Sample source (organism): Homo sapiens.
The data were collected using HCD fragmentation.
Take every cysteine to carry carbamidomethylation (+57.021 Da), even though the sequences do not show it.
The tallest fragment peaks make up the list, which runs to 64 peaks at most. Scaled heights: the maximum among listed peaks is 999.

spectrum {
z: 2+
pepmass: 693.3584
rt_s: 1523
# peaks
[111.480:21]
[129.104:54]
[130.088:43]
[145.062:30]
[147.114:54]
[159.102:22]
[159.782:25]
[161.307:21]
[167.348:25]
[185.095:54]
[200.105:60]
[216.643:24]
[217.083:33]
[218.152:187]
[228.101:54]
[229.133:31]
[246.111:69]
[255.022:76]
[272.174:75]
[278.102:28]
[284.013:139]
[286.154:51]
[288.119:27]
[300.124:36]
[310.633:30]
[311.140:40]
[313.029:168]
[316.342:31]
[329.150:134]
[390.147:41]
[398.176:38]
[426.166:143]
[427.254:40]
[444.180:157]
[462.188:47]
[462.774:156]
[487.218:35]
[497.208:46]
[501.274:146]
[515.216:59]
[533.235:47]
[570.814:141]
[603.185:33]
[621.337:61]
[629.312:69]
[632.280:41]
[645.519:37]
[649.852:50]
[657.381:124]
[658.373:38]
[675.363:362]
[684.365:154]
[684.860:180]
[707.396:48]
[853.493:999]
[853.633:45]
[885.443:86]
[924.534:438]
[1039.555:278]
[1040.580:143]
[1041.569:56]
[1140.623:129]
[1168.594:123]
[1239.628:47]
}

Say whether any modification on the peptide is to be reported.
No, none to report.

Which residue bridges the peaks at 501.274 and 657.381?
Observed difference: 156.107. Matching residue: arginine (R). Residue mass: 156.101.

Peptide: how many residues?
Number of residues: 14.

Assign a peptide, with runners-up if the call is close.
{"SGTTDAPVRPGEAK": 0.99}

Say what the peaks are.
853.493: y8
924.534: y9
1039.555: y10
218.152: y2
684.860: precursor-NH3^2
444.180: b5-H2O
462.774: y9^2
684.365: precursor-H2O^2
501.274: y5
570.814: y11^2
329.150: b4-H2O
1140.623: y11
657.381: y6
1168.594: b12
885.443: b9
246.111: b3
621.337: y12^2
515.216: b6-H2O
147.114: y1
228.101: b3-H2O
129.104: y1-H2O
649.852: y13^2
462.188: b5
533.235: b6
1239.628: b13
130.088: y1-NH3
427.254: y8^2
217.083: internal-TD
145.062: b2
288.119: internal-TDA

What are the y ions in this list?
y1, y2, y5, y6, y8, y9, y10, y11, y12 and y13.